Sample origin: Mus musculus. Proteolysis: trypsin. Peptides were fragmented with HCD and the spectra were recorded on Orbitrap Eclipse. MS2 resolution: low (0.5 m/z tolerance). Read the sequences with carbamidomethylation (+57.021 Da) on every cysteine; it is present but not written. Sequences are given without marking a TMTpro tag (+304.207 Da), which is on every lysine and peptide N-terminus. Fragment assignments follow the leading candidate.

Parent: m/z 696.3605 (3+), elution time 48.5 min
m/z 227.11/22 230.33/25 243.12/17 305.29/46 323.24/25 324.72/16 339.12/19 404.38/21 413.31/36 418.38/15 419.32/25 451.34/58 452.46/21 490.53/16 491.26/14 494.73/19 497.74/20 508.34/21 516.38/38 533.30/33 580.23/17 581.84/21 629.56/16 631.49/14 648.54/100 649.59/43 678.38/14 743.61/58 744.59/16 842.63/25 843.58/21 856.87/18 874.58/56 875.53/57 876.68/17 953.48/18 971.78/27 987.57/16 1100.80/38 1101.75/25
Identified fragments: [(419.32, "b1"), (516.38, "y4"), (533.30, "b2"), (629.56, "y5"), (631.49, "b3-17"), (648.54, "b3"), (649.59, "b3 isotope"), (743.61, "y6"), (744.59, "y6 isotope"), (842.63, "y7"), (874.58, "b5"), (971.78, "y8"), (987.57, "b6"), (1100.80, "y9"), (1101.75, "y9 isotope")]
Assignment: NNDPELEEVNLNNIR 0.99
Modified residues: only the fixed ones | Calculated monoisotopic mass: 2086.0616 Da | Precursor error: -0.9 ppm | Backbone bonds with an ion: 10 of 14 | Source protein: Tropomodulin-1 (Tmod1, P49813) | Residues: 192-206 | Taxon: Mus musculus